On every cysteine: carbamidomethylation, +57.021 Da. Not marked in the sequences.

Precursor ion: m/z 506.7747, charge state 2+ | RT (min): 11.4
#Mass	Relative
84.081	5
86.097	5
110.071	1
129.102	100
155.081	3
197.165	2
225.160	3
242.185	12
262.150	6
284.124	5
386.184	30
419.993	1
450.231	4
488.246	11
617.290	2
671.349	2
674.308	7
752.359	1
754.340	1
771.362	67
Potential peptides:
* LKPGEPESR: 0.99
Modifications: none
Molecular formula: C43H73N13O15
Calculated mass: 1011.5349 Da
Share of listed intensity explained: 60%
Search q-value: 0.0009
Measured neutral mass: 1011.535 Da
Order not fixed by the main ion series: P6-E7, S8-R9
Fragment assignments: immonium K-NH3 = 84.081, immonium L/I = 86.097, PG internal = 155.081, b2-NH3 = 225.160, b2 = 242.185, y2 = 262.150, PGE internal = 284.124, y7++ = 386.184, y8++ = 450.231, y4 = 488.246, y5 = 617.290, y6 = 674.308, y7-NH3 = 754.340, y7 = 771.362

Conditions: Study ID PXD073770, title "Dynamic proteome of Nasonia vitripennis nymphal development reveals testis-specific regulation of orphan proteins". Sample: Nasonia vitripennis. enzyme=trypsin. The measurements were made on Q Exactive HF.